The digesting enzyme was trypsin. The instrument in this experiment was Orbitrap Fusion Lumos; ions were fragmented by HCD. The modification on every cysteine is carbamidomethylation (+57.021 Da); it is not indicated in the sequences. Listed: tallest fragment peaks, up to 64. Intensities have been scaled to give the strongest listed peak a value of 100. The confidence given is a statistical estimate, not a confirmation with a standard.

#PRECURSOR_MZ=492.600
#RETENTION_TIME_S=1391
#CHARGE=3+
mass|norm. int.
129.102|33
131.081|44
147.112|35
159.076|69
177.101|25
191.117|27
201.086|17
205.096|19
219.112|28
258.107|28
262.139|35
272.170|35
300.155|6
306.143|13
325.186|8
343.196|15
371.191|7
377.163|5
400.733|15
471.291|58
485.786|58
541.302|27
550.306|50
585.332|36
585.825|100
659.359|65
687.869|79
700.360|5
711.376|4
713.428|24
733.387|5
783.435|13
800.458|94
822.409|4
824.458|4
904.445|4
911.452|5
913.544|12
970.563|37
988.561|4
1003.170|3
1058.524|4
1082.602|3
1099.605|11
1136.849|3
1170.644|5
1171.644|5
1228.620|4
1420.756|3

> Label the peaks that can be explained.
y11^2	585.83
y7	800.46
y13^2	687.87
b2	159.08
y12^2	659.36
y4	471.29
y9^2	485.79
y10^2	550.31
a2	131.08
y9	970.56
y5	585.33
y1	147.11
y1-18	129.10
int. FA	219.11
int. AEG	258.11
int. FA-28	191.12
y10-18^2	541.30
int. GF-28	177.10
y6	713.43
int. GF	205.10
int. AE	201.09
y7^2	400.73
b3	306.14
y7-17	783.44
y8	913.54
y10	1099.61
int. PNL	325.19
int. AEGI	371.19
int. EGI	300.16
y11+i	1171.64
y11	1170.64

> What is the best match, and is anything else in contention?
TGFAEGISKNPNLK
Probability correct: 99%
Close rivals: none

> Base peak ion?
m/z 585.825 is identified as y11^2, representing the last 11 residues (AEGISKNPNLK), charge 2+.

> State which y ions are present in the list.
y1, y4, y5, y6, y7, y8, y9, y10, y11, y12 and y13.